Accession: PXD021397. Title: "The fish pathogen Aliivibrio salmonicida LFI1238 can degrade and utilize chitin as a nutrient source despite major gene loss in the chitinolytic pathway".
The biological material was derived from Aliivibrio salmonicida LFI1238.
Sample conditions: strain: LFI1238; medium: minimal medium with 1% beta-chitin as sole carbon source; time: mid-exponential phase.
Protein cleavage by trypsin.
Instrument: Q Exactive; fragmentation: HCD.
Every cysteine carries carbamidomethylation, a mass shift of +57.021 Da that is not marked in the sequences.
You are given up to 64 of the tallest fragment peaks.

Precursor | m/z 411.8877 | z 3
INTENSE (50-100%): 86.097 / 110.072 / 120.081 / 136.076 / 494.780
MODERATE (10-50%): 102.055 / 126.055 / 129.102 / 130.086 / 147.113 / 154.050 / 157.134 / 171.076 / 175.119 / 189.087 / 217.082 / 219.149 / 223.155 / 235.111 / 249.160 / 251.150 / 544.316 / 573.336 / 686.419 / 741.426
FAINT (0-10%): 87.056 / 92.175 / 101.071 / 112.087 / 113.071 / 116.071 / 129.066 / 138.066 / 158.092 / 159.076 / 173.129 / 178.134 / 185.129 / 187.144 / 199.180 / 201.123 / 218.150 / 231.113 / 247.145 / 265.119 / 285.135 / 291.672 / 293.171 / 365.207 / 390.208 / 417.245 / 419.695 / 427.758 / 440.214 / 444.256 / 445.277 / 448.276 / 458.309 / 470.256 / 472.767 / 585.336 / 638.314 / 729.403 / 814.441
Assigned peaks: 147.113 y1; 448.276 y4; 585.336 y5; 293.171 y5^2; 741.426 y7; 427.758 y8^2; 217.082 b2; 129.102 y1-H2O; 130.086 y1-NH3; 189.087 a2; 86.097 Imm-L/I; 102.055 Imm-E; 110.072 Imm-H; 136.076 Imm-Y
Putative peptide: SEYLGVHTSLK (confidence 99%)
Chemical formula: C55H88N14O18
Monoisotopic mass: 1232.6401 Da
Precursor mass error: +0.9 ppm
Intensity explained: 41%
Bond coverage: 6 of 10
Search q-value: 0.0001
From protein: 2-isopropylmalate synthase (leuA, B6ELK0)
Residues: 252-262
Neutral mass: 1232.641 Da